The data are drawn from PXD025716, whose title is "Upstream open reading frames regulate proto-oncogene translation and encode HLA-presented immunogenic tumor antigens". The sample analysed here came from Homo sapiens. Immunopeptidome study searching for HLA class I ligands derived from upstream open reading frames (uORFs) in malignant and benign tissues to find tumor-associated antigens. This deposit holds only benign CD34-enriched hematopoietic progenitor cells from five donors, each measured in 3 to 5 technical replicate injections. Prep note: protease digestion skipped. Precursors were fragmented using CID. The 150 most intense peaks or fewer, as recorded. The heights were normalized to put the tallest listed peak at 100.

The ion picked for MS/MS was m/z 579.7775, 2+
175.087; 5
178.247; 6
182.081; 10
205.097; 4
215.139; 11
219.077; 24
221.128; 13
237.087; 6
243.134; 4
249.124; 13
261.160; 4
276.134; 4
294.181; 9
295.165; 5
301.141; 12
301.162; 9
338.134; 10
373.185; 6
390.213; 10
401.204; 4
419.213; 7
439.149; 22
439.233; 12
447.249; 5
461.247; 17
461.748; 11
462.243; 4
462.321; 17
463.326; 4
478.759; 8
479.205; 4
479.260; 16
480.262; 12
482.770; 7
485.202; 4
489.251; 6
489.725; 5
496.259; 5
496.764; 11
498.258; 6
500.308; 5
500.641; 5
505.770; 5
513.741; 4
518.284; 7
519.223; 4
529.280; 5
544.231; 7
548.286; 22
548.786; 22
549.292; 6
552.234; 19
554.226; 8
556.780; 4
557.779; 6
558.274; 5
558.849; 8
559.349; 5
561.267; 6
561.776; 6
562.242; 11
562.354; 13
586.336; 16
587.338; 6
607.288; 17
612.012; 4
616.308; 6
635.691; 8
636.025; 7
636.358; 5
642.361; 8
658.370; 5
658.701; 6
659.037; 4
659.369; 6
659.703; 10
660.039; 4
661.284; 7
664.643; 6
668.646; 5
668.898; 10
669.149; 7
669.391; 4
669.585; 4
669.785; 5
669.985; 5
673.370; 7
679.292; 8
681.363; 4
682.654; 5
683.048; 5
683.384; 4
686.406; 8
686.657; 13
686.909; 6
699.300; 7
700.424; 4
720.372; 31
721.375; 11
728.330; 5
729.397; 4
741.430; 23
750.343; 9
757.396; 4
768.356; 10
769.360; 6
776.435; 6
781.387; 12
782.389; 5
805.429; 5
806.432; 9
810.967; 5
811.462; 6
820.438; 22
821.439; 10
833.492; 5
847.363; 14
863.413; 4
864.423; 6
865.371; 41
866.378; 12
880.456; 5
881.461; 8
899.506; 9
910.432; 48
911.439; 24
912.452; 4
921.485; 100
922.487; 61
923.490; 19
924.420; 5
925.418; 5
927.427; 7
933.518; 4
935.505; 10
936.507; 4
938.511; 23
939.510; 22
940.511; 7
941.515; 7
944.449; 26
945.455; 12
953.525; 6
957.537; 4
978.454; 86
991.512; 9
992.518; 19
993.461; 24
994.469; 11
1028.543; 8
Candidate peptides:
1. TFEDSVWKF: 99%
PTMs: none
Calculated monoisotopic mass: 1157.5393 Da
Explained intensity: 15%
Bonds covered: 5 of 8
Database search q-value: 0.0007
Order taken from the database: T1-F2, D4-V6
Peak labels:
221.128  a2
249.124  b2
294.181  y2
661.284  b6-18
679.292  b6
781.387  y6
782.389  y6 iso1
847.363  b7-18
865.371  b7
866.378  b7 iso1
910.432  y7
911.439  y7 iso1
993.461  b8
994.469  b8 iso1